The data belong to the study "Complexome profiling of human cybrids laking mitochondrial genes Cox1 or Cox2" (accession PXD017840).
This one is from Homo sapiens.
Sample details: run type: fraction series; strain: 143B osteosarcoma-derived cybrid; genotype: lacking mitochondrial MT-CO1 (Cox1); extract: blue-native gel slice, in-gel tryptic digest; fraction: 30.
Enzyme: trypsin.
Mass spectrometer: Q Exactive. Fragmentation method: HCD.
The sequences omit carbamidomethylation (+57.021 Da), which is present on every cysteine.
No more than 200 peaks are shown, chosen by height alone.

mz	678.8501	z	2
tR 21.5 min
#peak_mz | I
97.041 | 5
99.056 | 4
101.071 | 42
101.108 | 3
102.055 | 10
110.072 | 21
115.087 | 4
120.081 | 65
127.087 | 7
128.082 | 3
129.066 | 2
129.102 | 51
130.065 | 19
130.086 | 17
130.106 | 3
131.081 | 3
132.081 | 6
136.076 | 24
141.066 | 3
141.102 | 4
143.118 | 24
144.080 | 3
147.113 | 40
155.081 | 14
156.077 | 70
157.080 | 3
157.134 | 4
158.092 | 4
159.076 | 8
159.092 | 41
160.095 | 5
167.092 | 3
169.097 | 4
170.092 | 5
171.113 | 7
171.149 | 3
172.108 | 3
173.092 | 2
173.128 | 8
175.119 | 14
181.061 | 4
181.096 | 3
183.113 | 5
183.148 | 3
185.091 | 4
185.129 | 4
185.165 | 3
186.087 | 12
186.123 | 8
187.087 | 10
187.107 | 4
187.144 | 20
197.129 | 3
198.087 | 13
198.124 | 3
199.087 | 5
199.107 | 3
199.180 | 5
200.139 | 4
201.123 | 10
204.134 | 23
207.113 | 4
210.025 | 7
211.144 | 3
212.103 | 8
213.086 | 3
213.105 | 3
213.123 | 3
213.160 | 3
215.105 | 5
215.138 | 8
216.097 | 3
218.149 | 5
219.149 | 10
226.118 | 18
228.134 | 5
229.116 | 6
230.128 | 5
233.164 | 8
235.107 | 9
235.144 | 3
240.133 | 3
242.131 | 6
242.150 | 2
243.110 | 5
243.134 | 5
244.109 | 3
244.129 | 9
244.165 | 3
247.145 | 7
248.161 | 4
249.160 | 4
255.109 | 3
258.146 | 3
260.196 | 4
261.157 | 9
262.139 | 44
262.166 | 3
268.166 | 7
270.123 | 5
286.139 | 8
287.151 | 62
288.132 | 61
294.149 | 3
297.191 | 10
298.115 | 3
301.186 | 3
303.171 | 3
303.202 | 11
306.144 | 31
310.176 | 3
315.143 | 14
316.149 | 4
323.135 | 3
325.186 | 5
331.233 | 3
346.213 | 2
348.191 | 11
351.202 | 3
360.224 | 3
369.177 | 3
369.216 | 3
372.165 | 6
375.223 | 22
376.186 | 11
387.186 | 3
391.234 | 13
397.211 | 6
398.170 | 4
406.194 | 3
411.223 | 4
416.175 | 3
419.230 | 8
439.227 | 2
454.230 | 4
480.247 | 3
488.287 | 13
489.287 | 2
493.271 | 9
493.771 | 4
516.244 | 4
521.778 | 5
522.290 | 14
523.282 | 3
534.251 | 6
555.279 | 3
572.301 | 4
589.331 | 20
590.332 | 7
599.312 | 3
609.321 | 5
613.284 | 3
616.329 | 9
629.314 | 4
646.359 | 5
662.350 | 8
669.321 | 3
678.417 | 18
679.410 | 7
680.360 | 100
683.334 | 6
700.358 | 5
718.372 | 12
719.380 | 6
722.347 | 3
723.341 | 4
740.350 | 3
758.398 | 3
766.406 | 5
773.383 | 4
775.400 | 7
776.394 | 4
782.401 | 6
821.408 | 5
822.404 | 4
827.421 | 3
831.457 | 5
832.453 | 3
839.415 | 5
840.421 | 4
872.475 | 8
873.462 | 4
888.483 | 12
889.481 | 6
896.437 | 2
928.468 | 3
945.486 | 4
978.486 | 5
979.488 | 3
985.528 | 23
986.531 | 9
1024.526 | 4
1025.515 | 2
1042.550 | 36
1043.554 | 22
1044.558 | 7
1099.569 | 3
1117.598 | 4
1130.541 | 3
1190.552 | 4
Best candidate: unassigned
Measured neutral mass: 1355.686 Da